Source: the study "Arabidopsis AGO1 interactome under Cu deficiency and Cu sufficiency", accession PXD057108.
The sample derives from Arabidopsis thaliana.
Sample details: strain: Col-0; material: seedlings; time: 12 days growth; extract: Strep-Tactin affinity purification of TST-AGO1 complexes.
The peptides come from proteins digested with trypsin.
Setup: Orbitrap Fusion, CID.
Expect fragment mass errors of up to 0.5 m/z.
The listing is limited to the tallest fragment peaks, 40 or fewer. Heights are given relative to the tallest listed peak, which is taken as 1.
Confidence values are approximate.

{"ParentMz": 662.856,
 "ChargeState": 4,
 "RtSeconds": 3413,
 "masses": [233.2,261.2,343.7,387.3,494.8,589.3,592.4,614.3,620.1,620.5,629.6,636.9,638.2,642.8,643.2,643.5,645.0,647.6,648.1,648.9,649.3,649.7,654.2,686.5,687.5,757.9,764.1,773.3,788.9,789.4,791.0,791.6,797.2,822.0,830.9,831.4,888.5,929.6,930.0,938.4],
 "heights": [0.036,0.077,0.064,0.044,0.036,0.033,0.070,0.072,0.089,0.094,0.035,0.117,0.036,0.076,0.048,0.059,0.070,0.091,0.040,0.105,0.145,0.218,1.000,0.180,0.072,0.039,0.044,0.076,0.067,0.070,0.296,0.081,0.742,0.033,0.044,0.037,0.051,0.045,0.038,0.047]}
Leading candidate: FLVDKDGNVVDRFAPTTSPLSIEK, probability 0.90
PTMs: none
Backbone bonds with an ion: 6 of 23
Neutral mass: 2647.395 Da
Order taken from the database: F1-L2, V3-V9, V10-A14, P15-T17, L20-K24
Explained peaks: 233.2 is a2, 261.2 is b2, 343.7 is y6^2, 387.3 is y7^2, 494.8 is b9^2, 589.3 is y5, 636.9 is y12-H2O^2, 686.5 is y6, 687.5 is y6+i, 773.3 is y7, 788.9 is b14^2, 791.0 is y22-H2O^3, 797.2 is y22^3, 830.9 is y15^2, 938.4 is b17^2